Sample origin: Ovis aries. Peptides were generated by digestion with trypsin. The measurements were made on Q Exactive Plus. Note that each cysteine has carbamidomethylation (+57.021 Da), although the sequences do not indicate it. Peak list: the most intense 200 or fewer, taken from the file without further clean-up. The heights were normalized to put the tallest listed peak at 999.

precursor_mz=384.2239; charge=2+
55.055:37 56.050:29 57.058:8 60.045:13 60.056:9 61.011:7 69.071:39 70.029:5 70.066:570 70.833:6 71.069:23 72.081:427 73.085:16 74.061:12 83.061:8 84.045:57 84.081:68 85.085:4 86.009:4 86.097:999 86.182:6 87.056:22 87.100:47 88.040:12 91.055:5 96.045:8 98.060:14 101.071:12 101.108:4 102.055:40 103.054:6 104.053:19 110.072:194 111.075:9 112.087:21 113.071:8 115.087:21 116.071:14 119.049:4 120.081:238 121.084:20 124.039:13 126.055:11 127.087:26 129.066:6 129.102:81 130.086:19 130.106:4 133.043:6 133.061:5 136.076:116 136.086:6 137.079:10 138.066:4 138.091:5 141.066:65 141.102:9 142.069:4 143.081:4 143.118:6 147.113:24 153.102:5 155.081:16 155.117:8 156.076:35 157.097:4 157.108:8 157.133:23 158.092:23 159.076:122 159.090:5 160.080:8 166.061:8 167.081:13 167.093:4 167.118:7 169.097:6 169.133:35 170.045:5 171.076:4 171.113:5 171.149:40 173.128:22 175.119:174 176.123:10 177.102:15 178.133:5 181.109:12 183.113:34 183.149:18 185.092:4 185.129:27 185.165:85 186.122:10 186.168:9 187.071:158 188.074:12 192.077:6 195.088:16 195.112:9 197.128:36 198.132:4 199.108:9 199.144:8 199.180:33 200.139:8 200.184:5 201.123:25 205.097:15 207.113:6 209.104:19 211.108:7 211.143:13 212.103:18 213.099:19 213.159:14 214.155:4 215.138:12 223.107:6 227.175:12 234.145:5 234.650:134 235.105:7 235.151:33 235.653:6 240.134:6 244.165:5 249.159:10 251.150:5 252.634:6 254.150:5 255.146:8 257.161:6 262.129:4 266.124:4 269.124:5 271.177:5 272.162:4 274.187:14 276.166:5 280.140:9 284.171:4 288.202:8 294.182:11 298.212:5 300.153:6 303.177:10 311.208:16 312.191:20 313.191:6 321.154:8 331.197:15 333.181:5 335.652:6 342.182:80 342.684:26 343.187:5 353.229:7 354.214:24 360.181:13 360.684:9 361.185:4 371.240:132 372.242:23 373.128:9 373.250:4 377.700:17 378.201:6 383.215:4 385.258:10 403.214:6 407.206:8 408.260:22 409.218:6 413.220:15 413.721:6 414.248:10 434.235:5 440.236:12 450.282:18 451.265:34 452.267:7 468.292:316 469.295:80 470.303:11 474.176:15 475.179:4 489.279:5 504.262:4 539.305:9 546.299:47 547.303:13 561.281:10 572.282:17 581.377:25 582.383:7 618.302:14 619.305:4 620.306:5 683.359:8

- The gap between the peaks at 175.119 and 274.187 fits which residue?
  Gap of 99.068 observed, consistent with residue mass 99.068 for valine (V).

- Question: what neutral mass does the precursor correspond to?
  766.433 Da, i.e. (m/z − 1.00728) × 2.

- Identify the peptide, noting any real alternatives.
  GEIPPVR (confident)

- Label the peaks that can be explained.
  y(1) (175.119); y(2) (274.187); y(3) (371.240); y(4) (468.292); y(4)++ (234.650); y(5) (581.377); b(2) (187.071); b(3) (300.153); y(1)-H2O (157.108); y(1)-NH3 (158.092); y(2)-NH3 (257.161); y(3)-H2O (353.229); y(3)-NH3 (354.214); y(4)-H2O (450.282); y(4)-NH3 (451.265); a(2) (159.076); a(3) (272.162); int. PP-CO (167.118); int. PV-CO (169.133); int. IP-CO (183.149); int. PP (195.112); int. PV (197.128); int. IP (211.143); int. PPV (294.182); immonium P (70.066); immonium V (72.081); immonium E-H2O (84.045); immonium L/I (86.097); immonium E (102.055); immonium R-NH3 (112.087); immonium P iso1 (71.069); immonium V iso1 (73.085); immonium L/I iso1 (87.100); a(2) iso1 (160.080); y(1) iso1 (176.123); b(2) iso1 (188.074); int. PV iso1 (198.132); y(4)++ iso1 (235.151); y(4)++ iso2 (235.653); y(3) iso1 (372.242); y(3) iso2 (373.250); y(4)-NH3 iso1 (452.267); y(4) iso1 (469.295); y(4) iso2 (470.303); y(5) iso1 (582.383)

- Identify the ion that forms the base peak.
  m/z 86.097 represents immonium L/I, namely the immonium ion of leucine or isoleucine.

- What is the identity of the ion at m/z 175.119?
  At m/z 175.119 the ion is y(1), which denotes the last residue (R), charge 1+.

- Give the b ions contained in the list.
  b2 and b3.

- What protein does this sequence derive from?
  Coiled-coil domain-containing protein 14 (JEQ12_001430, A0A836D8K0), residues 47 to 53.